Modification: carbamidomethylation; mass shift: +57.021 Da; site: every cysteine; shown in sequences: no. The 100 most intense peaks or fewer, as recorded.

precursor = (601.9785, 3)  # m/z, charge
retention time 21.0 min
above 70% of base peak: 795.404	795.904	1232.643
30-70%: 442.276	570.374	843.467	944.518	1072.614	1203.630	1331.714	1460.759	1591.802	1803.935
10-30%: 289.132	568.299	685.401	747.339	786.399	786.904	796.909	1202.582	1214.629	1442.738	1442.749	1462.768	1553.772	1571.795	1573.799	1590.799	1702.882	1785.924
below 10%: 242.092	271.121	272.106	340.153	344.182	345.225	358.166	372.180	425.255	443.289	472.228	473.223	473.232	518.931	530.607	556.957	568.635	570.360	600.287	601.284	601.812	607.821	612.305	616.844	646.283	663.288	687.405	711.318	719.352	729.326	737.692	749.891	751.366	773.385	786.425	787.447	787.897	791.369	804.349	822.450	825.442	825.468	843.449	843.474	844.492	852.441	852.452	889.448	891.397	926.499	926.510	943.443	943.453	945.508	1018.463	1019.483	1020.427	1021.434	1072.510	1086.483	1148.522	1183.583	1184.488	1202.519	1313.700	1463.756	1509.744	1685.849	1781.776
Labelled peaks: 289.13: int. CK | 344.18: b3 | 345.23: y3 | 372.18: int. IEE | 425.26: y4-NH3 | 442.28: y4 | 472.23: b8-H2O++ | 473.22: b4 | 530.61: y14+++ | 568.30: y15+++ | 568.64: y15+++ iso1 | 570.37: y5 | 607.82: y11-H2O++ | 685.40: y6 | 786.40: y14-H2O++ | 786.90: y14-H2O++ iso1 | 795.40: y14++ | 795.90: y14++ iso1 | 825.47: y8-H2O | 843.47: y8 | 926.51: y9-H2O | 943.45: b8-H2O | 944.52: y9 | 1072.61: y10 | 1214.63: y11-H2O | 1232.64: y11 | 1313.70: y12-H2O | 1331.71: y12 | 1442.74: y13-H2O | 1460.76: y13 | 1571.80: y14-H2O | 1685.85: y15-NH3 | 1702.88: y15 | 1803.94: p
Rank 1: TIEEVCKTGTDKPAVR - near certain
PTMs: only the fixed ones
Monoisotopic mass: 1802.9196 Da
Precursor error: -3.3 ppm
Matched intensity: 64%
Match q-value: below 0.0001
Residues whose order the peaks leave open: G9-T10, A14-R16

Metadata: The sample was obtained from Chryseobacterium nematophagum. Experimental condition: material: culture supernatant (secreted proteins); time: overnight culture; extract: TCA precipitation. Proteins were cut into peptides with trypsin. Note that the instrument was timsTOF HT.